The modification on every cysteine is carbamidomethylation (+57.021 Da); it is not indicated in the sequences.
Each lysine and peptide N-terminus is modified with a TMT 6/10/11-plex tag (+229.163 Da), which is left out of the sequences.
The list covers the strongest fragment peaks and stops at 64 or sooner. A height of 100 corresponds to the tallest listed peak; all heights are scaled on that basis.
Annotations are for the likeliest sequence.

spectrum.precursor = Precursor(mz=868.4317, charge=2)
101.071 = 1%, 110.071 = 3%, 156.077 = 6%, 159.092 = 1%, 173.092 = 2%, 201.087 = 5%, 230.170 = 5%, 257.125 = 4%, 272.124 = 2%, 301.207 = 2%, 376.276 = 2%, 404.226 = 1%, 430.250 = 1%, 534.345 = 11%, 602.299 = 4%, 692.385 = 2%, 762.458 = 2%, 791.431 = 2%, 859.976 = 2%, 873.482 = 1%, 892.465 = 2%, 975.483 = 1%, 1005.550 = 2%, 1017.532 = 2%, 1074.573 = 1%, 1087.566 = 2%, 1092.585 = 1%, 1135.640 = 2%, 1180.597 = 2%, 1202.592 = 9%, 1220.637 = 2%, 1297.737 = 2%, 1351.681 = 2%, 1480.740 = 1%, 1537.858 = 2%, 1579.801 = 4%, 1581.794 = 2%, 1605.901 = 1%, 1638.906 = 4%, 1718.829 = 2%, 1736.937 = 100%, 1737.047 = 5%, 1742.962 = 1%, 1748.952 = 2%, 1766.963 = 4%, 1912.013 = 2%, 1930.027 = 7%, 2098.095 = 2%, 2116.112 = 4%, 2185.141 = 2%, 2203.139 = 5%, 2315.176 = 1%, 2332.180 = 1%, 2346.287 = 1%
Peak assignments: 101.071 immonium Q; 110.071 immonium H; 156.077 y1; 230.170 intact tag; 257.125 y2; 301.207 b1; 692.385 b4; 892.465 b6; 1005.550 b7; 1074.573 b8-H2O; 1092.585 b8; 1220.637 b9; 1351.681 b10
Suggested sequence: ALYDAELSQMQTH (90%)
Monoisotopic mass: 1734.8450 Da; Precursor error: +2.2 ppm; Explained intensity: 13%; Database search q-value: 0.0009; Peptide ends: one end was not made by the enzyme; Residues the ladder does not order: L2-D4, A5-E6

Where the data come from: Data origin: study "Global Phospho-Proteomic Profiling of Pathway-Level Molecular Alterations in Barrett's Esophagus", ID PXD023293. The sample under study is from Homo sapiens. Recorded for this sample: material: esophageal biopsy; multiplexed: Barrett's esophagus, paired adjacent normal and non-Barrett's control biopsies. Enzymatic digestion was performed using trypsin. Instrument = Q Exactive HF-X. Multiply charged fragments may be listed at their singly charged m/z, since the data were charge-deconvoluted.